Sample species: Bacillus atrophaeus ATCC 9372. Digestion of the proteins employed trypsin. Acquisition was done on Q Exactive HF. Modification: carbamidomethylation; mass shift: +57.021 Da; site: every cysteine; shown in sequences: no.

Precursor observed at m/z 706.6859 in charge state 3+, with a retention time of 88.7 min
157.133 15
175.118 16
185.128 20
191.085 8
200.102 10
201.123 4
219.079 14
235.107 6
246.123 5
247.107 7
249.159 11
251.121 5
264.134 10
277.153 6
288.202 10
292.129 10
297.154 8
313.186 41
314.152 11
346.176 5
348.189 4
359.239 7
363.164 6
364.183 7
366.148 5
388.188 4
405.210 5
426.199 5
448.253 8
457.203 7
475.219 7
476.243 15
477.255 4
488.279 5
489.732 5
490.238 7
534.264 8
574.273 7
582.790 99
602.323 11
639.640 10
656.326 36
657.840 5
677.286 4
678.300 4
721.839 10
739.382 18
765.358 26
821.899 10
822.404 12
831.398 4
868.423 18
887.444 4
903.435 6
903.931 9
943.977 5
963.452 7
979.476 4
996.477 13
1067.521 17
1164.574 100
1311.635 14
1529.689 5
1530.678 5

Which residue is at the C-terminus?
Arginine [R].

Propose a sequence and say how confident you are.
LAQYISMFPAQEHNEALR - 0.99

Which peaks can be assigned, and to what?
157.133 is a2 | 175.118 is y1 | 185.128 is b2 | 191.085 is int SM-CO | 200.102 is int AQ | 201.123 is int IS | 219.079 is int SM | 249.159 is int YI-CO | 264.134 is int QY-CO | 277.153 is int YI | 288.202 is y2 | 292.129 is int QY | 297.154 is int PAQ | 313.186 is b3 | 346.176 is int YIS-H2O | 359.239 is y3 | 363.164 is int AQY | 364.183 is int YIS | 366.148 is int SMF | 405.210 is int QYI | 426.199 is y7-NH3 2+ | 448.253 is a4 | 476.243 is b4 | 488.279 is y4 | 534.264 is y9 2+ | 574.273 is y10-NH3 2+ | 582.790 is y10 2+ | 602.323 is y5 | 656.326 is y11 2+ | 721.839 is y12 2+ | 739.382 is y6 | 765.358 is y13 2+ | 821.899 is y14 2+ | 822.404 is y14 2+ 13C | 868.423 is y7 | 903.435 is y15 2+ | 903.931 is y15 2+ 13C | 963.452 is b17-H2O 2+ | 996.477 is y8 | 1067.521 is y9 | 1164.574 is y10 | 1311.635 is y11